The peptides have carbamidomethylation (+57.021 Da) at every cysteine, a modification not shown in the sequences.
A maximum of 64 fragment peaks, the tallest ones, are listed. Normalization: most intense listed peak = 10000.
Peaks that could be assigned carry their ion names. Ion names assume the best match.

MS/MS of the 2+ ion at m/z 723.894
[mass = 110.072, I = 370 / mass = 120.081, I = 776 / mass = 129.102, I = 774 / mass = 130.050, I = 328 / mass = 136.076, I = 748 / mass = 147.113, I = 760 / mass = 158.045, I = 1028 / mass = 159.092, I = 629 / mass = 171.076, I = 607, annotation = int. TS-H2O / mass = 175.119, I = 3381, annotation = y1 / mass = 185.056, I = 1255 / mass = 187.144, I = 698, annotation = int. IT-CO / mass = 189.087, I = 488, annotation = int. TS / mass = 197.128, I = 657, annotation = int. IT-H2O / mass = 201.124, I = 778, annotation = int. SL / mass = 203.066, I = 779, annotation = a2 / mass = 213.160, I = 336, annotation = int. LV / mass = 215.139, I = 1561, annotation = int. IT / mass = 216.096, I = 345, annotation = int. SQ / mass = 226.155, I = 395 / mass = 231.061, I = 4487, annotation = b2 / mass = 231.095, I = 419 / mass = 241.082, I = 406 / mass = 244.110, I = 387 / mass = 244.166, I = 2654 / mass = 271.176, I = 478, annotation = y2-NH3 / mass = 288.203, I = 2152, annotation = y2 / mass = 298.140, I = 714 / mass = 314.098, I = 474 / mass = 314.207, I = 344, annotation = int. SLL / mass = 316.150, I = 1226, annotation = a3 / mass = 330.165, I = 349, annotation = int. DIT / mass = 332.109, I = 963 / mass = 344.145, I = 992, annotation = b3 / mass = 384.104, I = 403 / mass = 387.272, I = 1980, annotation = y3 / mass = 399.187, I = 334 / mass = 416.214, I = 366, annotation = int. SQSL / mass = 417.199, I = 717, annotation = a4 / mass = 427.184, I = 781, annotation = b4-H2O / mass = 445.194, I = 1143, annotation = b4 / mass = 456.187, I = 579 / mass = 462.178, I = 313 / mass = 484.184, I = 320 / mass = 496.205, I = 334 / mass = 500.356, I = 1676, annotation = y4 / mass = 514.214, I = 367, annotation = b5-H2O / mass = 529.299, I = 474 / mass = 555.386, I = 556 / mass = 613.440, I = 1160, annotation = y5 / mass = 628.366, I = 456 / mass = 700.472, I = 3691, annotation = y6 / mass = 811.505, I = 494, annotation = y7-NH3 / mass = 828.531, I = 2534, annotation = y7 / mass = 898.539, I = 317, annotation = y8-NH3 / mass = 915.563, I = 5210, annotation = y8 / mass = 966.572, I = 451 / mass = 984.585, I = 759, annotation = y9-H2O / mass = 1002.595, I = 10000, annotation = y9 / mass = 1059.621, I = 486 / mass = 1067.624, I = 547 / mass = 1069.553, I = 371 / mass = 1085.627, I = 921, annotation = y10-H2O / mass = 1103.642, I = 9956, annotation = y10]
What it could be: {"N[+0.9840]DITSSQSLLVIR": "98%"}
Formula: C61H107N17O23; Monoisotopic mass: 1445.7726 Da; Explained intensity: 77%; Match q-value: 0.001; Precursor neutral mass: 1445.773 Da; Order not fixed by the main ion series: N1-D2

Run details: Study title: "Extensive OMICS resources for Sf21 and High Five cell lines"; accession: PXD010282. Species in the dataset: Spodoptera frugiperda and Trichoplusia ni. Sample conditions: strain: Sf21; material: cells; extract: tryptic peptides, high pH reversed-phase prefractionated; method: MaxQuant Andromeda peak list, HCD FTMS. The proteins were cleaved with trypsin. Fragments with a clear isotope pattern were recalculated as singly charged ions.